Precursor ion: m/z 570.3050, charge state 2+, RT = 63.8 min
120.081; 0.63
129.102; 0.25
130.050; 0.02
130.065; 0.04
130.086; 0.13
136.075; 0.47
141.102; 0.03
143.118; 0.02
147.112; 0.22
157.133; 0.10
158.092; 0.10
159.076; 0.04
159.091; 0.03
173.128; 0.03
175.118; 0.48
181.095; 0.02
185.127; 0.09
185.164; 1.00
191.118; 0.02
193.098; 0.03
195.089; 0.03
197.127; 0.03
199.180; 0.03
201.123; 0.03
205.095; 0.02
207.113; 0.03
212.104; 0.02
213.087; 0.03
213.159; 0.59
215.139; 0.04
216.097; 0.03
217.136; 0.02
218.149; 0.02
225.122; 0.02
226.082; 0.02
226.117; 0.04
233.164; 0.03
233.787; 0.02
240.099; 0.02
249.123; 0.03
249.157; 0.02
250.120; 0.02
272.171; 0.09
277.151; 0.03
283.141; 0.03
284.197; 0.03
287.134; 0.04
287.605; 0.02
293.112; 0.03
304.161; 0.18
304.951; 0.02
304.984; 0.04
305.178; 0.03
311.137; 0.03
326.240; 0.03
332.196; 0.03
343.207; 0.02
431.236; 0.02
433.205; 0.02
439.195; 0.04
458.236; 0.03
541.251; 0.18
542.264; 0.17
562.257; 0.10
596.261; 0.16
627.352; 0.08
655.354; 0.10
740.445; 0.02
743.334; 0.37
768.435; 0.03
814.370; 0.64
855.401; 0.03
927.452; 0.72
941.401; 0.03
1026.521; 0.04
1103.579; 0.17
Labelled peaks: y1 +R 175.118 | y2 +E 304.161 | y3 +E 433.205 | y4 +Y 596.261 | y5 +F 743.334 | y6 +A 814.370 | y7 +I 927.452 | y8 +V 1026.521 | b2 +IV 213.159 | b3 +I 326.240 | y1-NH3 158.092 | y2-NH3 287.134 | a2 185.164 | internal IA-CO 157.133 | internal IA 185.127 | internal FY-CO 283.141 | internal VIA 284.197 | internal YE 293.112 | internal FY 311.137 | internal IAF 332.196 | imm. F 120.081 | imm. Y 136.075
Candidate: IVIAFYEER
Est. probability: 99%
Elemental formula: C54H82N12O15 | Theoretical neutral mass: 1138.6023 Da | Precursor mass error: -6.0 ppm | Explained intensity: 68% | Bond coverage: 8 of 8 | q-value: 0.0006 | Precursor neutral mass: 1138.595 Da | Specificity: one end was not made by the enzyme

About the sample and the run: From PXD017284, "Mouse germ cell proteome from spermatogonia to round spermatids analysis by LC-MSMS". Species sampled: Mus musculus. Recorded for this sample: material: male germ cells; fraction: fraction 2. The protease used was trypsin. Run on Q Exactive HF, fragmented with HCD.